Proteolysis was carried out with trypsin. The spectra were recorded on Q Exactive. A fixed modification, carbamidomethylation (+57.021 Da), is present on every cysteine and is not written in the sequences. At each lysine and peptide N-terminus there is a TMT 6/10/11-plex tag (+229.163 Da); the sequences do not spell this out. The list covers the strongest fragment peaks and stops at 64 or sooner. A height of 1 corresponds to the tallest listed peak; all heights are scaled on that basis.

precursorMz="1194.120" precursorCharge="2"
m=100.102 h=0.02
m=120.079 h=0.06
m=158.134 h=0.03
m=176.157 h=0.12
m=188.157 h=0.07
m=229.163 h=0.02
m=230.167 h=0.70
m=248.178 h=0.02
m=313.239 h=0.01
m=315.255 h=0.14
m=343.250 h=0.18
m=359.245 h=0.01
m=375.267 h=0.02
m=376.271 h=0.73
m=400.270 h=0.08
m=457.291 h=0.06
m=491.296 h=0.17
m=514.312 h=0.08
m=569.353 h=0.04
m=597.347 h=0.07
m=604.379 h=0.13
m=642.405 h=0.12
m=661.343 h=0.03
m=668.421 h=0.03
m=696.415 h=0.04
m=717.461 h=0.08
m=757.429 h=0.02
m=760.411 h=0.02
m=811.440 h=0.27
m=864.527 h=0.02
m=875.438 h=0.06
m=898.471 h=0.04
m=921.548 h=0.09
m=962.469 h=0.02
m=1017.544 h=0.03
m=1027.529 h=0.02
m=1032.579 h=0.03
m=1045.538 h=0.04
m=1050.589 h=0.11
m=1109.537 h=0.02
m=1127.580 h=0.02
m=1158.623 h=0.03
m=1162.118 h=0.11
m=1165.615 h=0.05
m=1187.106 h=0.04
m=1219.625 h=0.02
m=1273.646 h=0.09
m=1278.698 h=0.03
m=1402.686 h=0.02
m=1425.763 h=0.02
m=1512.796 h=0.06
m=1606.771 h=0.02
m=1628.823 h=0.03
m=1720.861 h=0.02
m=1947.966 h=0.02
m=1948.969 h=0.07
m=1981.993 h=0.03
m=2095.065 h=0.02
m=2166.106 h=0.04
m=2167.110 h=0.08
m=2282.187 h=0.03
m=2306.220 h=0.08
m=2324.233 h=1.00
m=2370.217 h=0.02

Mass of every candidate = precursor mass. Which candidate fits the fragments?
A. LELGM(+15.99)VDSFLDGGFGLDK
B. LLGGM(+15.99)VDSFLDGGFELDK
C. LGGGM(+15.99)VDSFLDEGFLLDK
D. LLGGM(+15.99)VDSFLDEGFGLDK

C - LGGGM(+15.99)VDSFLDEGFLLDK. Count the b and y ions that match: 5 for A, 6 for B, 20 for C and 6 for D.

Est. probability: 99%
Identified fragments:
376.271,y1+
491.296,y2+
604.379,y3+
717.461,y4+
864.527,y5+
921.548,y6+
1050.589,y7+
1165.615,y8+
1278.698,y9+
1425.763,y10+
1512.796,y11+
343.250,b1+
400.270,b2+
457.291,b3+
514.312,b4+
661.343,b5+
760.411,b6+
875.438,b7+
962.469,b8+
1109.537,b9+
359.245,y1-NH3+
1032.579,y7-H2O+
597.347,b5-CH4SO+
696.415,b6-CH4SO+
811.440,b7-CH4SO+
898.471,b8-CH4SO+
1045.538,b9-CH4SO+
1158.623,b10-CH4SO+
1273.646,b11-CH4SO+
1402.686,b12-CH4SO+
1606.771,b14-CH4SO+
1947.966,b17-CH4SO+
315.255,a1+
1162.118,parent-CH4SO++
120.079,imm. F
230.167,whole tag